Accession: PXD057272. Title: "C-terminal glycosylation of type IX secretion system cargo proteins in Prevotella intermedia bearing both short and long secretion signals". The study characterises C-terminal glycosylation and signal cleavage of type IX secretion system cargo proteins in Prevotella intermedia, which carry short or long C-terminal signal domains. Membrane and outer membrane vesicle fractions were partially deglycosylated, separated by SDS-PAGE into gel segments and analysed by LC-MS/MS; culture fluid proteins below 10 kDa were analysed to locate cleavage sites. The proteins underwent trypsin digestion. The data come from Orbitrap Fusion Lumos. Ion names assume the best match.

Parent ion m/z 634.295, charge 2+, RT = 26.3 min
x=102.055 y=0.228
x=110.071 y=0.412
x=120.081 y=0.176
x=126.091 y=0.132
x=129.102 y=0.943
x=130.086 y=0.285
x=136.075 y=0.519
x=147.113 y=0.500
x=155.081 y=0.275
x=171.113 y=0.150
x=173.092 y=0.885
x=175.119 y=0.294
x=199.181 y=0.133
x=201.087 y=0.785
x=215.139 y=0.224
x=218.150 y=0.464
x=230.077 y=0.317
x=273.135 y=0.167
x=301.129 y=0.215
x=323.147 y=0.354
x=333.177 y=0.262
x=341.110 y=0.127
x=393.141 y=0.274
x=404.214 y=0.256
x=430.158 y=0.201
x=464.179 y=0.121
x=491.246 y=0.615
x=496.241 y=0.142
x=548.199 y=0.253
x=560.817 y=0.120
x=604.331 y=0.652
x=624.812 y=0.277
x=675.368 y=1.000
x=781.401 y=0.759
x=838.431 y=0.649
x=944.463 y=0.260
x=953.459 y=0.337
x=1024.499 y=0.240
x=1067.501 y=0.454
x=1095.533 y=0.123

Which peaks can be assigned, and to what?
{"147.113": "y1 +K", "218.150": "y2 +A", "333.177": "y3 +D", "404.214": "y4 +A", "491.246": "y5 +S", "604.331": "y6 +L", "675.368": "y7 +A", "838.431": "y8 +Y", "953.459": "y9 +D", "1067.501": "y10 +N", "201.087": "b2 +AE", "430.158": "b4 +ND", "129.102": "y1-H2O", "130.086": "y1-NH3", "173.092": "a2", "230.077": "int ND", "393.141": "int NDY", "464.179": "int NDYA", "102.055": "imm E", "136.075": "imm Y"}

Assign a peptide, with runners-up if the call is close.
AENDYALSADAK (99%)

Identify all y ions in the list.
y1, y2, y3, y4, y5, y6, y7, y8, y9 and y10.

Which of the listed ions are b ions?
b2 and b4.

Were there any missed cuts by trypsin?
Missed sites: 0.